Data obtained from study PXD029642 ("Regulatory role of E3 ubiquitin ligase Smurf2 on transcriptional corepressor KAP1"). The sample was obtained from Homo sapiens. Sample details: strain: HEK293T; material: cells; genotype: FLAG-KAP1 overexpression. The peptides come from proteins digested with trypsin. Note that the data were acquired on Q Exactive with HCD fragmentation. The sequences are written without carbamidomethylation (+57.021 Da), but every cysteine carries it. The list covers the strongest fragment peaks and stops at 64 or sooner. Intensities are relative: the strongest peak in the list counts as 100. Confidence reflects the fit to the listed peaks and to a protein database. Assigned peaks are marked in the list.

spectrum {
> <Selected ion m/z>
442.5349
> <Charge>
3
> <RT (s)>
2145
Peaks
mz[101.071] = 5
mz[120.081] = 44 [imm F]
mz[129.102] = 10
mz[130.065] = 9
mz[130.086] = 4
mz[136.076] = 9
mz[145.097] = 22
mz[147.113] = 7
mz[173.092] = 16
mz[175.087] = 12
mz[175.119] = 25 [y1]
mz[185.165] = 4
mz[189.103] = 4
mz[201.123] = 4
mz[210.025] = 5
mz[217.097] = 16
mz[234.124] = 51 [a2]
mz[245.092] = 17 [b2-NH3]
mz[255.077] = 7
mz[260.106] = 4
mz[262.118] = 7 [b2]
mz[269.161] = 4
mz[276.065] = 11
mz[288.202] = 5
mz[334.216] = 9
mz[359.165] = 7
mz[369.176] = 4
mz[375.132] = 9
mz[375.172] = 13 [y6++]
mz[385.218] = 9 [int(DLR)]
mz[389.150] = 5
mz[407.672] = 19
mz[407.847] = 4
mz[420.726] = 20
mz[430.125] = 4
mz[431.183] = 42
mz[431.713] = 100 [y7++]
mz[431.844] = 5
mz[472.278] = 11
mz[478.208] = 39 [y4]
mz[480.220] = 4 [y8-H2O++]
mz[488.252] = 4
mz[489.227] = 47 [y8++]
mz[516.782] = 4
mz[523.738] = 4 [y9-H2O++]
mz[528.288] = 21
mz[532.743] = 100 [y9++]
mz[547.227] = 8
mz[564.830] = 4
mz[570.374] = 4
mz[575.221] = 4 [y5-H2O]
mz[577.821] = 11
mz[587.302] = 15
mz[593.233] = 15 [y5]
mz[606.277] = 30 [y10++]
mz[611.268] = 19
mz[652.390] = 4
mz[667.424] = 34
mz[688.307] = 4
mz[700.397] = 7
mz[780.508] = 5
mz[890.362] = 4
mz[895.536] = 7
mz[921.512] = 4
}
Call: NFSDLRN[Deamidated]GMDR
Estimated probability: 0.99
Modifications: deamidation on N7; Chemical formula: C53H84N18O20S; Calculated monoisotopic mass: 1324.5830 Da; Share of listed intensity explained: 53%; Bonds covered: 8 of 10; Protein match: Protein phosphatase 1B (PPM1B, O75688); Species: Homo sapiens; Stretches of unproven order: G8-D10